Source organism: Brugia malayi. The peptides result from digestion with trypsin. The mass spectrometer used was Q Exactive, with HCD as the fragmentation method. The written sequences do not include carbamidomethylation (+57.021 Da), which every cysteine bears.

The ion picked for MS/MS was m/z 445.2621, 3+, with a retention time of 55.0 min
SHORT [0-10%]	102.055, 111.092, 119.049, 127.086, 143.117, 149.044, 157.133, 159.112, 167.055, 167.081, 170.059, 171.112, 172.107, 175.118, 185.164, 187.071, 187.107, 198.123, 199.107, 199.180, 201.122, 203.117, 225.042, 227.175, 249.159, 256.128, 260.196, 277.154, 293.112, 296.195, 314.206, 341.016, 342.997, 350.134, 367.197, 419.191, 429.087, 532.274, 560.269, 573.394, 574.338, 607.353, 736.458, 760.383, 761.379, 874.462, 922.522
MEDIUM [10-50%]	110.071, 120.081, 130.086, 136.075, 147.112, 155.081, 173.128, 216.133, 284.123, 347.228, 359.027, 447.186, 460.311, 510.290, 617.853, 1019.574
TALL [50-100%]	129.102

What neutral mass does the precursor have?
Subtract 1.00728 from the m/z and multiply the result by 3: 1332.764 Da.

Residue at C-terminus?
Lysine (K).

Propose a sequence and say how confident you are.
VSKPGEYLISIK (confident)

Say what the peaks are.
y1-H2O 129.10 | y9 1019.57 | Imm-Y 136.08 | int. PGE 284.12 | y1 147.11 | y11²⁺ 617.85 | y1-NH3 130.09 | y9²⁺ 510.29 | y3 347.23 | y4 460.31 | int. PGEY 447.19 | y2 260.20 | int. PGEYL 560.27 | y5 573.39 | y10²⁺ 574.34 | y8 922.52 | int. GEY 350.13 | b7 761.38 | y6 736.46 | a2 159.11 | int. LIS-H2O 296.20 | Imm-E 102.06 | b2 187.11 | int. LIS 314.21 | b8 874.46

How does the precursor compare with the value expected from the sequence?
Theory gives m/z 445.2624; the error is then -0.6 ppm.

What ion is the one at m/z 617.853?
m/z 617.853 corresponds to y11²⁺, i.e. the last 11 residues (SKPGEYLISIK), charge 2+.